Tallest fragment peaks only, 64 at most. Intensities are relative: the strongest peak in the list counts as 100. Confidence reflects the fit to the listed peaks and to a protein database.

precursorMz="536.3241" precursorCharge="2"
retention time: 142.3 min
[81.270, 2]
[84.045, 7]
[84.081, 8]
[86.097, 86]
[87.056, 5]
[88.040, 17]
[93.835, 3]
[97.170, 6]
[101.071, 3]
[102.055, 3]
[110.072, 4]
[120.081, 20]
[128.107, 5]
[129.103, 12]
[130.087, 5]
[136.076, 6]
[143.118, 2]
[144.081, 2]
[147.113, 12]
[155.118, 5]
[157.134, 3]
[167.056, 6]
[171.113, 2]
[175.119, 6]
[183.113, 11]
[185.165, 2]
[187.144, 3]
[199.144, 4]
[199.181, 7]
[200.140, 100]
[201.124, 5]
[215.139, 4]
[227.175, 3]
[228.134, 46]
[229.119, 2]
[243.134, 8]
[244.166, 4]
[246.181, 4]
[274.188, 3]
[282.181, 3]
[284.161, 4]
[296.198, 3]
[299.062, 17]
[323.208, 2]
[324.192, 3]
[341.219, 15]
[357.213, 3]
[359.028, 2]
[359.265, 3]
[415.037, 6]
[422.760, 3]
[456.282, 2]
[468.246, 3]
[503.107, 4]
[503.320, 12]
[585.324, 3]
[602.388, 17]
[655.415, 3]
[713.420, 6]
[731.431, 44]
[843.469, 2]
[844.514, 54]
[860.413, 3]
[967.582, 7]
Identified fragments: y1 (147.113); y2 (246.181); y3 (359.265); y5 (503.320); y6 (602.388); y7 (731.431); y8 (844.514); y8++ (422.760); b2 (228.134); b3 (341.219); y1-H2O (129.103); y1-NH3 (130.087); y7-H2O (713.420); y7-H2O++ (357.213); b3-H2O (323.208); b3-NH3 (324.192); a1 (87.056); a2 (200.140); int SL-H2O (183.113); int LI-CO (199.181); int SL (201.124); int IE-CO (215.139); int LI (227.175); int EV (229.119); int IE (243.134); imm(E-H2O) (84.045); imm(K-NH3) (84.081); imm(L/I) (86.097); imm(E) (102.055)
Candidate: NLIEVGSLVK
Est. probability: 0.99
Chemical formula: C48H86N12O15
Calculated mass: 1070.6336 Da
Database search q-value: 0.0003
Stretches of unproven order: N1-L2, G6-S7

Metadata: Species sampled: Drosophila melanogaster. The sample: strain: S2R+; material: cells; genotype: control knockdown (lacZ dsRNA). Enzymatic digestion was performed using trypsin. Acquired on Q Exactive Plus with HCD.